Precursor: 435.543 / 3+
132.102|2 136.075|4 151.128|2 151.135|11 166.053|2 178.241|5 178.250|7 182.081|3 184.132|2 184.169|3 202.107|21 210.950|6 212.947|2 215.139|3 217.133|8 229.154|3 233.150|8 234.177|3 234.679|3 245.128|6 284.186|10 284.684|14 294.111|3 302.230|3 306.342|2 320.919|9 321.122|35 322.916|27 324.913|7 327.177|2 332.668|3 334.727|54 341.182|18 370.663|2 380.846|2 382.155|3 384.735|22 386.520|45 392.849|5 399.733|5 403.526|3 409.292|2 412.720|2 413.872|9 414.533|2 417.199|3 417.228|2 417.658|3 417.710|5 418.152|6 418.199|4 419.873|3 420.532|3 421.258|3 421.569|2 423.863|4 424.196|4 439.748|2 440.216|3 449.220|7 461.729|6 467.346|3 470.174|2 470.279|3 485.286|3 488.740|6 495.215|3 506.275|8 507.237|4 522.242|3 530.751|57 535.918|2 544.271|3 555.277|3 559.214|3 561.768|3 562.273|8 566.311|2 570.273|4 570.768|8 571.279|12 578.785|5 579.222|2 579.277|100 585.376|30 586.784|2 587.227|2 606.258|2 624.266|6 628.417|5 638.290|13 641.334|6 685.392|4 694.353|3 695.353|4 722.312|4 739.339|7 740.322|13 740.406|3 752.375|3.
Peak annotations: y1 +Y (182.081), y5²⁺ (341.182), y7²⁺ +SE (449.220), y8²⁺ +Y (530.751), y9²⁺ +P (579.277), y9³⁺ (386.520), b2 +FP (245.128), b5 +YSE (624.266), b9²⁺ (562.273), y5-NH3²⁺ (332.668), y7-H2O²⁺ (440.216), y8-NH3²⁺ (522.242), y9-H2O²⁺ (570.273), y9-NH3²⁺ (570.768), b5-H2O (606.258), a2 (217.133), imm Y (136.075)
Best candidate: FPYSENKEKY (firm, 99%)
Mods: none
Intensity explained: 35%
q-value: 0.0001
From protein: PC4 and SFRS1-interacting protein (PSIP1, O75475)
Residues: 59-68
Protein's organism: Homo sapiens
Order taken from the database: S4-E5, N6-K9

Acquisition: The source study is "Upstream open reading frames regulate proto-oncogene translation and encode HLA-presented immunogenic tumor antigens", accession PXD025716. The sample comes from Homo sapiens. Proteolytic digestion was not part of the sample preparation. Precursor fragmentation: CID.